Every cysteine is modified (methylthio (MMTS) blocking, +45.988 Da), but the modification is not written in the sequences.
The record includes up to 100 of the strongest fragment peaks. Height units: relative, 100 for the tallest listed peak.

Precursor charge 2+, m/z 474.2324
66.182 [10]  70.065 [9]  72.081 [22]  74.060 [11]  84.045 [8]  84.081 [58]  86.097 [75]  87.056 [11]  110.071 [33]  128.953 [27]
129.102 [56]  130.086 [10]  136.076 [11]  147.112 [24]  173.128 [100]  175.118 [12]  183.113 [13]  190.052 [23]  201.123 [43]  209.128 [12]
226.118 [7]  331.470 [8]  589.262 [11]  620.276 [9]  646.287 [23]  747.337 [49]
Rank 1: SLTGNGQDR
Confidence: high, 95%
PTMs: none; Molecular formula: C36H62N14O16; Explained intensity: 53%; Protein: GPI transamidase component GPI16 (GPI16, P38875); Position in protein: 400-408; Precursor neutral mass: 946.450 Da
Peak assignments: 173.128 -> a2, 86.097 -> imm. L/I, 747.337 -> y7, 201.123 -> b2, 646.287 -> y6, 183.113 -> b2-H2O, 175.118 -> y1, 589.262 -> y5, 74.060 -> imm. T, 87.056 -> imm. N, 84.045 -> imm. Q-NH3

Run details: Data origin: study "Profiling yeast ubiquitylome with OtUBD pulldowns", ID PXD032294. The sample was taken from Saccharomyces cerevisiae. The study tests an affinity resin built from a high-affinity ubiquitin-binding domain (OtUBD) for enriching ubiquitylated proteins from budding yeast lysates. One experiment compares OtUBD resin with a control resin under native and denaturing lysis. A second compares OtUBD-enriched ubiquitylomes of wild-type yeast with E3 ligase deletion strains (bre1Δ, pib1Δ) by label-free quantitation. The sample: material: whole cell lysate, affinity pulldown eluate; medium: YPD; time: mid-exponential phase. Proteins were proteolysed with trypsin. Instrument for these spectra: Q Exactive.